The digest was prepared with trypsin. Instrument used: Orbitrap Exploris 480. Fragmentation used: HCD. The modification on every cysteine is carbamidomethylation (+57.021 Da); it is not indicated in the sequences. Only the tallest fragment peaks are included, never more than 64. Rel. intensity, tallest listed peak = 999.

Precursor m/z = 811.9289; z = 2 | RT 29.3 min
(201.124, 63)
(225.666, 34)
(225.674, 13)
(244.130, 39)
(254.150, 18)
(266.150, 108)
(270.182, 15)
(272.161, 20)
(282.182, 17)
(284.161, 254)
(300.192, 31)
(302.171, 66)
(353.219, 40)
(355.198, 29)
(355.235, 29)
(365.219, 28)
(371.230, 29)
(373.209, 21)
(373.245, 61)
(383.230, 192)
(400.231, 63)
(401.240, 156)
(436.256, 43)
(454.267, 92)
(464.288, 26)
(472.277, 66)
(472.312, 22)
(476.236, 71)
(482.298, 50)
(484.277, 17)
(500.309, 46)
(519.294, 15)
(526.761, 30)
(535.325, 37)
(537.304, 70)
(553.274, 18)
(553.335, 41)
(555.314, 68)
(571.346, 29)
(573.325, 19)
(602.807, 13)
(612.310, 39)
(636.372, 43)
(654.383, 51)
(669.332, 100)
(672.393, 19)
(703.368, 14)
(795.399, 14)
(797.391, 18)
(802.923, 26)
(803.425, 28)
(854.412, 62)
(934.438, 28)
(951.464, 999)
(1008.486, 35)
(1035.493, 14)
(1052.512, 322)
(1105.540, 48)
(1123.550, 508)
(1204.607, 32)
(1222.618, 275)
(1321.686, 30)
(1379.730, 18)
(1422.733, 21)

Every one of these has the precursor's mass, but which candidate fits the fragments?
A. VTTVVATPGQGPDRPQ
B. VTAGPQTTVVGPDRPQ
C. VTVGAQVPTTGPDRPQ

Answer: A (VTTVVATPGQGPDRPQ).

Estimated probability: 99%
Interpreted peaks:
- y2, 244.130
- y3, 400.231
- y5, 612.310
- y6, 669.332
- y7, 797.391
- y8, 854.412
- y9, 951.464
- y9^2, 476.236
- y10, 1052.512
- y10^2, 526.761
- y11, 1123.550
- y12, 1222.618
- y13, 1321.686
- y14, 1422.733
- b2, 201.124
- b3, 302.171
- b4, 401.240
- b5, 500.309
- b6, 571.346
- b7, 672.393
- b14, 1379.730
- y9-NH3, 934.438
- y10-NH3, 1035.493
- y11-H2O, 1105.540
- y11-H2O^2, 553.274
- y12-H2O, 1204.607
- y12-H2O^2, 602.807
- b3-H2O, 284.161
- b4-H2O, 383.230
- b5-H2O, 482.298
- b6-H2O, 553.335
- b7-H2O, 654.383
- a4, 373.245
- a5, 472.312
- precursor-H2O^2, 802.923
- VAT-H2O internal, 254.150
- VVA internal, 270.182
- VAT internal, 272.161
- TVV-H2O internal, 282.182
- TVV internal, 300.192
- TVVA internal, 371.230
- precursor-H2O^2+i, 803.425